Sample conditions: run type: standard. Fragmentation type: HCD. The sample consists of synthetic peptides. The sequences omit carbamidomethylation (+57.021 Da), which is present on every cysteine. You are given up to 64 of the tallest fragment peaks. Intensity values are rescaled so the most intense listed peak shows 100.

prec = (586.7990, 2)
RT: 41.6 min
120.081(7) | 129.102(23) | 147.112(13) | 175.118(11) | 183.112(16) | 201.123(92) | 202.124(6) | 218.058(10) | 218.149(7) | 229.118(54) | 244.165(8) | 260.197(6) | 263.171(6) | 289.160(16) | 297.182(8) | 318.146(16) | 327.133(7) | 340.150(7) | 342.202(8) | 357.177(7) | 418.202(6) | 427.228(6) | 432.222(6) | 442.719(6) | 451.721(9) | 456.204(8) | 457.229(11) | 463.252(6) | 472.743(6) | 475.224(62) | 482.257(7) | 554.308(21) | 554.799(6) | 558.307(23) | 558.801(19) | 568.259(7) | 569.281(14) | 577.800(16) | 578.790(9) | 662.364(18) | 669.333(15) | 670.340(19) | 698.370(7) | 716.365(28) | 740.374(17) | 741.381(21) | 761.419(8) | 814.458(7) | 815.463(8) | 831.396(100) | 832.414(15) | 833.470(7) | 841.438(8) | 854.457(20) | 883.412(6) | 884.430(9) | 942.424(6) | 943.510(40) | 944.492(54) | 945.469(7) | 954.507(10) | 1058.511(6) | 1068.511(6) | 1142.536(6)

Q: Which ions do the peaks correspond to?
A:
- 175.118: y1
- 289.160: y3
- 418.202: y4
- 475.224: y5
- 716.365: y7
- 831.396: y8
- 944.492: y9
- 472.743: y9(2+)
- 229.118: b2
- 342.202: b3
- 457.229: b4
- 698.370: b6
- 884.430: b8
- 568.259: b5-NH3
- 201.123: a2
- 577.800: prec-H2O(2+)
- 357.177: int IDQ

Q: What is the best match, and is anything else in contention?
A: DLIDQLGEGGR (99%)

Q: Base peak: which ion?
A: m/z 831.396 represents y8, namely the last 8 residues (DQLGEGGR), charge 1+.

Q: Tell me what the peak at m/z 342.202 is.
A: The ion observed at m/z 342.202 is b3. It represents the first 3 residues (DLI), charge 1+.